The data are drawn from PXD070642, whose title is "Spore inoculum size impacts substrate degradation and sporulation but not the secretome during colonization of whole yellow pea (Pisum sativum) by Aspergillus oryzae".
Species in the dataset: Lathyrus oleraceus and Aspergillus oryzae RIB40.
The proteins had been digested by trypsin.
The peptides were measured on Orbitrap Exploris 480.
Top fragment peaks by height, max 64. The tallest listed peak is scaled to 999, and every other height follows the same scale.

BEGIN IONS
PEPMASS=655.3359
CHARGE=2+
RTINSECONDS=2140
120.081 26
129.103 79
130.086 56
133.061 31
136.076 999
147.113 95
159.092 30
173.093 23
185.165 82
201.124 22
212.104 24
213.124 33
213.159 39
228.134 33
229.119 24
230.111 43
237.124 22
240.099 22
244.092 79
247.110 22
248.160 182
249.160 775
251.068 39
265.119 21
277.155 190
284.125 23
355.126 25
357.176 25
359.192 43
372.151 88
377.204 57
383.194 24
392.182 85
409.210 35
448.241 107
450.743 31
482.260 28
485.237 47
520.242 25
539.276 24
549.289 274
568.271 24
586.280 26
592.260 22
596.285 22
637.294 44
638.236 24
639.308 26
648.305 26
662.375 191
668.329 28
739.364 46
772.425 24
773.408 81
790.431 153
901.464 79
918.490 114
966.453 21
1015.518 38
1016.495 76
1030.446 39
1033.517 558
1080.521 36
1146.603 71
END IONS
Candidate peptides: {"YLDQQITAETK": "near certain"}
Modified residues: none | Chemical formula: C57H92N14O21 | Precursor error: +0.8 ppm | Backbone bonds with an ion: 10 of 10 | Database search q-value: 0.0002 | Protein: tripeptidyl-peptidase II (AO090166000084, Q2U9N2) | Measured neutral mass: 1308.657 Da
Ion assignments:
- Imm-Y, 136.08
- a_2, 249.16
- y_9, 1033.52
- y_5, 549.29
- y_6, 662.38
- b_2, 277.16
- y_2, 248.16
- y_7, 790.43
- y_8, 918.49
- y_4, 448.24
- y_1, 147.11
- int. DQQ, 372.15
- b_3, 392.18
- y_7-NH3, 773.41
- y_1-H2O, 129.10
- y_8-NH3, 901.46
- int. DQ, 244.09
- y_9-NH3, 1016.50
- y_10, 1146.60
- y_3, 377.20
- y_1-NH3, 130.09
- int. LDQQ, 485.24
- y_3-H2O, 359.19
- y_8-H2O++, 450.74
- b_5, 648.31
- int. LDQ, 357.18
- b_4, 520.24
- y_7-H2O, 772.43
- int. LD, 229.12
- int. TA, 173.09
- int. LD-CO, 201.12